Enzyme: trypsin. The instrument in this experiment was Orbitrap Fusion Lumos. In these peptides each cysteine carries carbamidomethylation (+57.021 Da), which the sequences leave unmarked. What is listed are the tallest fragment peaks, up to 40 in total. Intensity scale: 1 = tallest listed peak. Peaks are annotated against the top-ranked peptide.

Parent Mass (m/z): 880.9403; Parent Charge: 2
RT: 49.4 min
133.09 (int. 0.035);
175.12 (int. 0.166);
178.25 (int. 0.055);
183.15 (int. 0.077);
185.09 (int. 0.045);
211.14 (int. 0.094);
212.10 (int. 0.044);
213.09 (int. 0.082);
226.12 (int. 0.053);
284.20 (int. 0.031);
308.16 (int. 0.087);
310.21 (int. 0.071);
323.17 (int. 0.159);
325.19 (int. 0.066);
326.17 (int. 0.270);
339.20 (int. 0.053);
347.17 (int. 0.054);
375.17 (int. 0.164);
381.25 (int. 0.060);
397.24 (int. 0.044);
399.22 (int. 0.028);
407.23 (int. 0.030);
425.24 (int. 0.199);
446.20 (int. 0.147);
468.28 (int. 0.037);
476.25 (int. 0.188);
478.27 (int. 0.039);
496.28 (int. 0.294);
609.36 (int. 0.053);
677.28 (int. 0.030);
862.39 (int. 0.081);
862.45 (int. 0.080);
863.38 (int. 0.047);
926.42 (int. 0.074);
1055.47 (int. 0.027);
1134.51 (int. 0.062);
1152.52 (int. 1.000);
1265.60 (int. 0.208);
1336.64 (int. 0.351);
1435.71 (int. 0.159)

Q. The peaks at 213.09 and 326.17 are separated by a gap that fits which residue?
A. Gap: 113.08 | Match: leucine or isoleucine (L/I) | Residue mass: 113.08

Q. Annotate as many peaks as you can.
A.
* 175.12 = y1
* 476.25 = y4
* 926.42 = y8
* 1055.47 = y9
* 1152.52 = y10
* 1265.60 = y11
* 1336.64 = y12
* 1435.71 = y13
* 213.09 = b2
* 326.17 = b3
* 425.24 = b4
* 496.28 = b5
* 609.36 = b6
* 1134.51 = y10-H2O
* 308.16 = b3-H2O
* 407.23 = b4-H2O
* 478.27 = b5-H2O
* 185.09 = a2
* 397.24 = a4
* 468.28 = a5
* 183.15 = internal-PI-CO
* 211.14 = internal-PI
* 284.20 = internal-IVA
* 310.21 = internal-PIV
* 381.25 = internal-PIVA
* 677.28 = internal-PETFSD

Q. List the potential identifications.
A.
1) N(+0.98)PIVALPETFSDVSDR | 0.95

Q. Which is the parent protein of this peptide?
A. Uncharacterized protein (CTM46_07725, A0A2D3LL98), residues 80 to 95; the same sequence is also encoded elsewhere (other genes: 11).

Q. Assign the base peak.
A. Ion y10 is the peak at m/z 1152.52: the last 10 residues (PETFSDVSDR), charge 1+.

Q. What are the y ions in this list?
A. y1, y4, y8, y9, y10, y11, y12 and y13.

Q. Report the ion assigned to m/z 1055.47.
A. m/z 1055.47 is assigned as y9, that is, the last 9 residues (ETFSDVSDR), charge 1+.